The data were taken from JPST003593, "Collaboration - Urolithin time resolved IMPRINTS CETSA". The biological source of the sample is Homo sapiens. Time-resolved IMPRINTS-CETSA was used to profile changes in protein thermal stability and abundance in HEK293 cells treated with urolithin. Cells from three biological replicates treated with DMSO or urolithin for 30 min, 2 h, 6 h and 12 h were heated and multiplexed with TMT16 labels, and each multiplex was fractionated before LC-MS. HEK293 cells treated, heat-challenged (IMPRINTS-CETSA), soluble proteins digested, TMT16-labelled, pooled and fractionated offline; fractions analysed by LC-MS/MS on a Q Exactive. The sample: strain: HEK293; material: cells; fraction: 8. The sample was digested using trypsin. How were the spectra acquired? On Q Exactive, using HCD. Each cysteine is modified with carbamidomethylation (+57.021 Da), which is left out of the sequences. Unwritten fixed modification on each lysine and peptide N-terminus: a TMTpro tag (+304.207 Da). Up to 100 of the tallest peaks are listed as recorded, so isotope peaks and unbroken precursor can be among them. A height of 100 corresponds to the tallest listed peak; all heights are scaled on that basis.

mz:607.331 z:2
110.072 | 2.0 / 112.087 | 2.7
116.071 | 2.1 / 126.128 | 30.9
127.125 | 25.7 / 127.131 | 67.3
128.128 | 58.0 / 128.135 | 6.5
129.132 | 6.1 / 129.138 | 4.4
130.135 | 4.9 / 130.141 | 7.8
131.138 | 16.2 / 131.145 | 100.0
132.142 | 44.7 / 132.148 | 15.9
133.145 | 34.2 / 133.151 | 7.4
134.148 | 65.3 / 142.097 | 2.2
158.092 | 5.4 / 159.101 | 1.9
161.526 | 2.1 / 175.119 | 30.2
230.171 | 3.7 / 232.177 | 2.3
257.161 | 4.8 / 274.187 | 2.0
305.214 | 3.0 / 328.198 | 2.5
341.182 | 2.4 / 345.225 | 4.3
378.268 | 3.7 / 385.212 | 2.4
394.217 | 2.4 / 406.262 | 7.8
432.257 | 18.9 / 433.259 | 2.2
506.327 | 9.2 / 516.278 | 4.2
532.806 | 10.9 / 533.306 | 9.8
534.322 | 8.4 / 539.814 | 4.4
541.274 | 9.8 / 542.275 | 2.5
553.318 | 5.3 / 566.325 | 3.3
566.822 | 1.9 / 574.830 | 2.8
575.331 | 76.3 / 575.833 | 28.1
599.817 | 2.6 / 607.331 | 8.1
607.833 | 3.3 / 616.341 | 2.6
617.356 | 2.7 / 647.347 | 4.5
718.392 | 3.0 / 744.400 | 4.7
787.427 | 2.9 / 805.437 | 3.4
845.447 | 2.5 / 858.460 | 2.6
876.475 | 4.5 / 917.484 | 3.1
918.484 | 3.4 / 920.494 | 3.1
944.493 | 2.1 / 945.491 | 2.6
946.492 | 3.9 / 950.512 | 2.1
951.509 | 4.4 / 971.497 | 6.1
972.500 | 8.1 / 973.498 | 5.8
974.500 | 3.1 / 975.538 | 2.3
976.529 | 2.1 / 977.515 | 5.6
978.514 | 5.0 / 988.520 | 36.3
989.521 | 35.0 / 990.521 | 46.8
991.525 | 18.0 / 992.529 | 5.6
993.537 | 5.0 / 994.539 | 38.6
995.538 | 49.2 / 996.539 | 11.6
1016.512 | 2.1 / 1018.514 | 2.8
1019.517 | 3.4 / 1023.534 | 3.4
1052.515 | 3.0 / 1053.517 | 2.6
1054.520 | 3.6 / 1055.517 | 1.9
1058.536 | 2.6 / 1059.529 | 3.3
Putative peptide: TQM[Oxidation]TSAVR (confident)
Modified residues: oxidation on M3; Chemical formula: C43[13C]7H89N13[15N]2O17S; Monoisotopic mass: 1212.6457 Da; Share of listed intensity explained: 63%; Backbone bonds with an ion: 6 of 7; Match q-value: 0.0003; Protein: DNA-dependent protein kinase catalytic subunit (PRKDC, P78527); Location: 206-213; Residues the ladder does not order: M3-T4
Annotation: 112.087 -> imm. R-NH3; 126.128 -> reporter; 127.125 -> reporter; 127.131 -> reporter; 128.128 -> reporter; 128.135 -> reporter; 129.132 -> reporter; 129.138 -> reporter; 130.135 -> reporter; 130.141 -> reporter; 131.138 -> reporter; 131.145 -> reporter; 132.142 -> reporter; 132.148 -> reporter; 133.145 -> reporter; 133.151 -> reporter; 134.148 -> reporter; 158.092 -> y1-NH3; 175.119 -> y1; 257.161 -> y2-NH3; 274.187 -> y2; 305.214 -> intact tag; 328.198 -> y3-NH3; 345.225 -> y3; 378.268 -> a1; 406.262 -> b1; 432.257 -> y4; 433.259 -> y4 13C; 506.327 -> a2; 516.278 -> y5-NH3; 534.322 -> b2; 575.331 -> parent-CH4SO^2; 575.833 -> parent-CH4SO^2 13C; 607.331 -> parent^2; 607.833 -> parent^2 13C; 616.341 -> y6-CH4SO; 617.356 -> b3-CH4SO; 744.400 -> y7-CH4SO; 805.437 -> b5-CH4SO; 876.475 -> b6-CH4SO; 975.538 -> b7-CH4SO